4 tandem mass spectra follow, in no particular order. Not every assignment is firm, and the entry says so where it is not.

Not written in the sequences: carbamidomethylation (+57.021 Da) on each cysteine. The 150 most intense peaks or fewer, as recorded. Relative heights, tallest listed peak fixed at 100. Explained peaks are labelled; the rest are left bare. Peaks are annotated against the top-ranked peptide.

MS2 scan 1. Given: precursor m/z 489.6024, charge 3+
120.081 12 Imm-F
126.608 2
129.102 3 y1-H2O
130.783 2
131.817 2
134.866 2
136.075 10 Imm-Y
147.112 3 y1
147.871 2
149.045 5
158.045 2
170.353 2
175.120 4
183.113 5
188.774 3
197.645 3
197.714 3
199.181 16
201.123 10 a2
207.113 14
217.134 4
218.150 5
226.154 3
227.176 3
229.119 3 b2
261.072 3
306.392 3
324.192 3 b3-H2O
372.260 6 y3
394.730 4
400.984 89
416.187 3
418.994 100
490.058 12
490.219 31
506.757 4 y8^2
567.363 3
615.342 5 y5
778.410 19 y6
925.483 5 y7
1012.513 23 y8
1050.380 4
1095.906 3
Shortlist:
  EVLISFYNEPKK (firm, 98%)

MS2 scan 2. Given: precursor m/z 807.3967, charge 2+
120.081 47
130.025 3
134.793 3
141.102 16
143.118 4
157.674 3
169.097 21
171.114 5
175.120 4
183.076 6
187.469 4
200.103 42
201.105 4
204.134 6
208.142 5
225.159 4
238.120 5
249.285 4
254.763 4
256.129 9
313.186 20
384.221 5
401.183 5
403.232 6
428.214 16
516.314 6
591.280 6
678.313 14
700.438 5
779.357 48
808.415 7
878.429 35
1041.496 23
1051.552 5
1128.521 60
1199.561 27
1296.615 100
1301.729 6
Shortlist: unidentified

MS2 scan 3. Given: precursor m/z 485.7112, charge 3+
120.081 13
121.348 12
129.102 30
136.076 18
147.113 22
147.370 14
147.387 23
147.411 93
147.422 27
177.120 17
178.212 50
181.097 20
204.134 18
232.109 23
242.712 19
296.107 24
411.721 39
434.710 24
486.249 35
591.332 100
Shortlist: not identified

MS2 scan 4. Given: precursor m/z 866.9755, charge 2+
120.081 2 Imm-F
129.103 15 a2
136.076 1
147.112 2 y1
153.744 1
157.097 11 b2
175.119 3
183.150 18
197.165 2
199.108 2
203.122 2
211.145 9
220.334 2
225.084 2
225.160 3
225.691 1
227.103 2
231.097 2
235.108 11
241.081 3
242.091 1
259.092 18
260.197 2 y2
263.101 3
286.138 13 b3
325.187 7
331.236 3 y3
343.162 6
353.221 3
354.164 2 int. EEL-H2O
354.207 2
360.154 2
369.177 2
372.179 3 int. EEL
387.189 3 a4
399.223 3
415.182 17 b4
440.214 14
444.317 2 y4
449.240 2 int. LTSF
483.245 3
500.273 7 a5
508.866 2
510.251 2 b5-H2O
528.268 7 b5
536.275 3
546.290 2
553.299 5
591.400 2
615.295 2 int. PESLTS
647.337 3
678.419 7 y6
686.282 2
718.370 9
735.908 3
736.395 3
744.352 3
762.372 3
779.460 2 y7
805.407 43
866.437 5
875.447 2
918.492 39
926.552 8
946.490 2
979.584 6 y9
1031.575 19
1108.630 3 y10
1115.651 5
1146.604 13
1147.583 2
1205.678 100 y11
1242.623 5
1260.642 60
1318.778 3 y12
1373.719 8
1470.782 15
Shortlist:
  GVEELPESLTSFIALK (fair, 75%)
  GVEEIPESLTSFIALK (speculative, 25%)
Mass alone cannot separate the I and L versions.

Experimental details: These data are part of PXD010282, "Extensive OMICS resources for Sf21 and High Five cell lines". Organisms in this study: Spodoptera frugiperda and Trichoplusia ni. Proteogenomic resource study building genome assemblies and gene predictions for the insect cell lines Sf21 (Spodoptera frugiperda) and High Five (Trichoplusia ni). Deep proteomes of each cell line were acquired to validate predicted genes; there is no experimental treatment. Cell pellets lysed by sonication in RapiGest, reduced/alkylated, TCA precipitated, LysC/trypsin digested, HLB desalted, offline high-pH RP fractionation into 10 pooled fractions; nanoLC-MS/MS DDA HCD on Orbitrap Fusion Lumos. Digestion of the proteins employed trypsin. Where isotope peaks gave a fragment's charge, it was converted to its singly charged m/z.